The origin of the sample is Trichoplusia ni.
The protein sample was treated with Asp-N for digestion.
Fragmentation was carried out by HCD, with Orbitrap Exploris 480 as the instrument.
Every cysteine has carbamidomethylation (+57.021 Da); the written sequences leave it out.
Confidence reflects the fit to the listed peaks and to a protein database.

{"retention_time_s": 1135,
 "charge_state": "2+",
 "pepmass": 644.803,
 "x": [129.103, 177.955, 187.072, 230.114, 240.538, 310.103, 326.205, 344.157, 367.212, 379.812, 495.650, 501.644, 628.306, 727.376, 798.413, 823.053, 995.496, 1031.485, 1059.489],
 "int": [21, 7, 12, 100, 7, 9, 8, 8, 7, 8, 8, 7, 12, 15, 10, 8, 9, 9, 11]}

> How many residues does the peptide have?
Residue count: 12.

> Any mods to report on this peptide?
Yep: oxidation on M9.

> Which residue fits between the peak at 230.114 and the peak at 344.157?
They sit 114.043 apart, and that matches asparagine (N) (residue mass 114.043).

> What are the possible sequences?
* DAAKNQVAM[Oxidation]NPN - 99%

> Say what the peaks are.
y2 at 230.114, b7 at 727.376, b2 at 187.072, b6 at 628.306, b10 at 1059.489, b8 at 798.413, b10-CH4SO at 995.496, y3 at 344.157

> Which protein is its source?
Heat shock 70 kDa protein cognate 4 (LOC113506423, A0A7E5WY23), residues 55 to 66 (other genes whose proteins hold it: 2).

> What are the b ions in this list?
b2, b6, b7, b8 and b10.

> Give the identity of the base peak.
The m/z 230.114 peak is y2, meaning the last 2 residues (PN), charge 1+.